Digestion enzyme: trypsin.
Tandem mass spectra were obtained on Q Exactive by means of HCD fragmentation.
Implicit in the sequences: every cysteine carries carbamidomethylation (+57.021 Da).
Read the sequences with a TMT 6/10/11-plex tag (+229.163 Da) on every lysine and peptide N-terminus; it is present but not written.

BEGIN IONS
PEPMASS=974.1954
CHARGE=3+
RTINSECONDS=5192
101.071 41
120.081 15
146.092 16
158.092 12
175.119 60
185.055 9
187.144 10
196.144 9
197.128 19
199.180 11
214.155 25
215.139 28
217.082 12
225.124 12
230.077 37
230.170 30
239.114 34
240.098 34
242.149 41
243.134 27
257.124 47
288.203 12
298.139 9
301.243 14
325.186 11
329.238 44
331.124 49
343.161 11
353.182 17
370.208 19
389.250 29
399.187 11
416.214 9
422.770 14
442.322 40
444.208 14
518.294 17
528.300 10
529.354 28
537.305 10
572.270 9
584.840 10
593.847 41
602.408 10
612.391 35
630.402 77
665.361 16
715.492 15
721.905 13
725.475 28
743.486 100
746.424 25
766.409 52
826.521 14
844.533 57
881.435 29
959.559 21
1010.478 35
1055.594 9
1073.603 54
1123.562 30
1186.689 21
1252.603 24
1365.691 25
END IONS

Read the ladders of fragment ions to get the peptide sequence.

Taking the precursor at m/z 974.1954 with its charge of 3+, we get a neutral mass of 2919.564 Da.

We read the y series from the C-terminus, starting from water plus a proton (19.018):
y1 175.119: +156.101 = R
y2 288.203: +113.084 = L/I
y3 389.250: +101.047 = T
y4 518.294: +129.044 = E
y5 665.361: +147.067 = F
y6 766.409: +101.048 = T
y7 881.435: +115.026 = D
y8 1010.478: +129.043 = E
y9 1123.562: +113.084 = L/I
y10 1252.603: +129.041 = E
y11 1365.691: +113.088 = L/I
Subtract the last y ion from the whole peptide (MH+): 1554.88 = unidentified residues

b ions read from the N-terminal end; the starting point is a proton (1.007):
b1 329.238: +328.231 = V with the terminal +229.16
b2 442.322: +113.084 = L/I
b3 529.354: +87.032 = S
b4 630.402: +101.048 = T
b5 743.486: +113.084 = L/I
b6 844.533: +101.047 = T
b7 959.559: +115.026 = maybe D
b8 1073.603: +114.044 = N
b9 1186.689: +113.086 = L/I

From b 1186.689, y 1365.691 and the neutral mass: 369.20 = unidentified residues

Sequence with mass gaps: VLSTLT<gap 115.026>NL<gap 369.20>LELEDTFETLR. Mass does not tell L from I, so L stands for either.

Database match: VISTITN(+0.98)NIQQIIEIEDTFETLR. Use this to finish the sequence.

115.026 Da is N(+0.98), whose residues add up to 115.027.
369.20 Da is QQI, whose residues add up to 369.201.
Its calculated mass is 2919.564 Da, and the precursor gives 2919.564.

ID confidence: probable
Next best: VISTITNN(+0.98)IQQIIEIEDTFETLR: outside chance
Annotated peaks (top candidate): 101.07 imm. Q, 120.08 imm. F, 158.09 y1-17, 175.12 y1, 187.14 internal-TI-28, 197.13 internal-TI-18, 214.16 internal-IQ-28, 215.14 internal-TI, 217.08 internal-TN(+0.98), 225.12 internal-IE-18, 230.08 internal-N(+0.98)N, 230.17 cleaved tag, 242.15 internal-IQ, 243.13 internal-IE, 257.12 internal-QQ, 288.20 y2, 301.24 a1, 329.24 b1, 331.12 internal-TN(+0.98)N, 343.16 internal-N(+0.98)NI, 370.21 internal-IQQ, 389.25 y3, 442.32 b2, 444.21 internal-ITN(+0.98)N, 518.29 y4, 529.35 b3, 602.41 a4, 612.39 b4-18, 630.40 b4, 665.36 y5, 715.49 a5, 725.48 b5-18, 743.49 b5, 766.41 y6, 826.52 b6-18, 844.53 b6, 881.44 y7, 959.56 b7, 1010.48 y8, 1055.59 b8-18, 1073.60 b8, 1123.56 y9, 1186.69 b9, 1252.60 y10, 1365.69 y11